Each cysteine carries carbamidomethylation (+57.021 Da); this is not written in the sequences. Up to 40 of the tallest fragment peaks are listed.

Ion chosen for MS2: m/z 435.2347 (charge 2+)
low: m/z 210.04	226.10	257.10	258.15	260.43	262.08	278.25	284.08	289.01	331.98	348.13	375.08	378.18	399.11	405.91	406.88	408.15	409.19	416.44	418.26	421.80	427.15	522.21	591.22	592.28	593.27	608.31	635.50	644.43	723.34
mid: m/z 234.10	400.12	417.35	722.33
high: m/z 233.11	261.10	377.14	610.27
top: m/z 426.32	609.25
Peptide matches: {"FLSLMMK": "99%"}
Modifications: none; Elemental formula: C40H68N8O9S2; Precursor mass error: -0.3 ppm; Intensity explained: 68%; Protein match: Uncharacterized protein (CHLRE_05g234637v5, A8JE07); Organism: Chlamydomonas reinhardtii
Fragment assignments: a2+ at 233.11, b2+ at 261.10, b3+ at 348.13, y3+ at 409.19, p-H2O++ at 426.32, y4+ at 522.21, y5+ at 609.25, y5+ isotope at 610.27, y6+ at 722.33, b6+ at 723.34

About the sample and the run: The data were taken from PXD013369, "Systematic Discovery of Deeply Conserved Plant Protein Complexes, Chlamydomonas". Species sampled: Chlamydomonas reinhardtii. Conditions of this sample: run type: fraction series; strain: UTEX 2337 (cell wall-less); material: whole cells; extract: nuclear extract (CelLytic PN kit); method: size exclusion fractionation (BioSep-SEC-s4000), Orbitrap Fusion; fraction: 14. The digest was prepared with trypsin. Expect fragment mass errors of up to 0.5 m/z.